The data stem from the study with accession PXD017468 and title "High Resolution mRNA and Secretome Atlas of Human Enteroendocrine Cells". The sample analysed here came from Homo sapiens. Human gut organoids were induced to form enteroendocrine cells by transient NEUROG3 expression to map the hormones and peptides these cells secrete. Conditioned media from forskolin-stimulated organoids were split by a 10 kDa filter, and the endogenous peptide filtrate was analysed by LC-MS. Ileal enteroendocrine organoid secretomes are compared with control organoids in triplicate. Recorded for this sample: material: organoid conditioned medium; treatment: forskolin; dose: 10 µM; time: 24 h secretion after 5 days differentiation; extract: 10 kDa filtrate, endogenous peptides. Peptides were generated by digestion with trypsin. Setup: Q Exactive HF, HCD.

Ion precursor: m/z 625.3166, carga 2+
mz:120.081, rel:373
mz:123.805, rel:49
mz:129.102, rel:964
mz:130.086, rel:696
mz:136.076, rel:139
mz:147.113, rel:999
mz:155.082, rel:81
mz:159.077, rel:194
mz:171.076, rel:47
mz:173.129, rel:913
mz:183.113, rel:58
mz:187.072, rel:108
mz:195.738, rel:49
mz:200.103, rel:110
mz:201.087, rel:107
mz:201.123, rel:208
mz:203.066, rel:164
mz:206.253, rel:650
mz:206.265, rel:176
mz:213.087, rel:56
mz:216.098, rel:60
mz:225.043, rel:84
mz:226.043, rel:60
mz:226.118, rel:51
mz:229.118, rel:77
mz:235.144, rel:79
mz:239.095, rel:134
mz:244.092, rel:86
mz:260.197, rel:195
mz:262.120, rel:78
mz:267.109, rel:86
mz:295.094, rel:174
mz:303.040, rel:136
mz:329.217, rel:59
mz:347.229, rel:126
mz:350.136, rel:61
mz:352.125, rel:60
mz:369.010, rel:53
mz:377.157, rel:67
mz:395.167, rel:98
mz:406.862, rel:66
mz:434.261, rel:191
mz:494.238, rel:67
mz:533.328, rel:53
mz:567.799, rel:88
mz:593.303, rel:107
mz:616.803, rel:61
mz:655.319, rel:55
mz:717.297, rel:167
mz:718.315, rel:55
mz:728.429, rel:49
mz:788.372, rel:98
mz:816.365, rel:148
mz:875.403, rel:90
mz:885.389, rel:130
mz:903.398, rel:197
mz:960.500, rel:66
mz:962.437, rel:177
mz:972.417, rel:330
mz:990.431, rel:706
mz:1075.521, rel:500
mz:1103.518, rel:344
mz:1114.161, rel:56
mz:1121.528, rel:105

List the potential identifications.
1. DAMNREVSSLK (99%)

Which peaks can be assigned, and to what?
147.113  y1
260.197  y2
347.229  y3
434.261  y4
533.328  y5
567.799  y10^2
187.072  b2
717.297  b6
816.365  b7
903.398  b8
990.431  b9
1103.518  b10
129.102  y1-H2O
130.086  y1-NH3
329.217  y3-H2O
885.389  b8-H2O
972.417  b9-H2O
159.077  a2
788.372  a7
875.403  a8
962.437  a9
1075.521  a10
616.803  precursor-NH3^2
173.129  internal SL-CO
183.113  internal SL-H2O
201.123  internal SL
229.118  internal EV

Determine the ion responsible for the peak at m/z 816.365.
Ion b7 is the peak at m/z 816.365: the first 7 residues (DAMNREV), charge 1+.

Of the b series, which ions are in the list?
b2, b6, b7, b8, b9 and b10.

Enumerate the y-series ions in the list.
y1, y2, y3, y4, y5 and y10.

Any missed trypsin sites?
After R5; 1 in total.